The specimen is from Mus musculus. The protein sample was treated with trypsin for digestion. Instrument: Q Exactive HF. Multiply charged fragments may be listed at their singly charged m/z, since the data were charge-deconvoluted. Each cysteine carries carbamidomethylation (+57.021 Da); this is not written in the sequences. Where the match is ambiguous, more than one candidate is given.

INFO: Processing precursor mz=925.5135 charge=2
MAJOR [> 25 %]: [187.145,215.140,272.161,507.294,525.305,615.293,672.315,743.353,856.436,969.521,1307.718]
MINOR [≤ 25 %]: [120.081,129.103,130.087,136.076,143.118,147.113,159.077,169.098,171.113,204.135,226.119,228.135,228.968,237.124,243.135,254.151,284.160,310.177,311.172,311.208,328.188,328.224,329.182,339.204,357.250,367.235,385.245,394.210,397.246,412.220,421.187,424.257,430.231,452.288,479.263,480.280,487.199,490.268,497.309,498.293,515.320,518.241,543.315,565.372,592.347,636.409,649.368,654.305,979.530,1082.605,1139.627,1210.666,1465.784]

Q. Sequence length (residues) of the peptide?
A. Length: 20 residues.

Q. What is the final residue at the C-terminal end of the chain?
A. K, lysine.

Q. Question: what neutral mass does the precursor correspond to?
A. Mass (neutral) 1849.012 Da, computed as (m/z − 1.00728) × 2.

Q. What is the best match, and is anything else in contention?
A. TLGLGTPAGILLAGPPGCGK
Est. probability: 0.99

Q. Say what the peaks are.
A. 129.103 (y1-H2O); 130.087 (y1-NH3); 143.118 (int(LG-CO)); 147.113 (y1); 159.077 (int(GT)); 169.098 (int(PA)); 171.113 (int(LG)); 187.145 (a2); 204.135 (y2); 215.140 (b2); 226.119 (int(PAG)); 228.135 (int(GLG)); 254.151 (b3-H2O); 272.161 (b3); 329.182 (int(GLGT)); 339.204 (int(PAGI)); 357.250 (a4); 367.235 (b4-H2O); 385.245 (b4); 421.187 (y4); 424.257 (b5-H2O); 452.288 (int(PAGIL)); 515.320 (a6); 518.241 (y5); 525.305 (b6-H2O); 543.315 (b6); 565.372 (int(PAGILL)); 615.293 (y6); 672.315 (y7); 743.353 (y8); 856.436 (y9); 969.521 (y10); 1082.605 (y11); 1139.627 (y12); 1210.666 (y13); 1307.718 (y14); 1465.784 (y16)

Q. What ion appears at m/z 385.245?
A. m/z 385.245, ion b4, the first 4 residues (TLGL), charge 1+.

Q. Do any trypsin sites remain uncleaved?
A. There are none.

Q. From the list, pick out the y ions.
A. y1, y2, y4, y5, y6, y7, y8, y9, y10, y11, y12, y13, y14 and y16.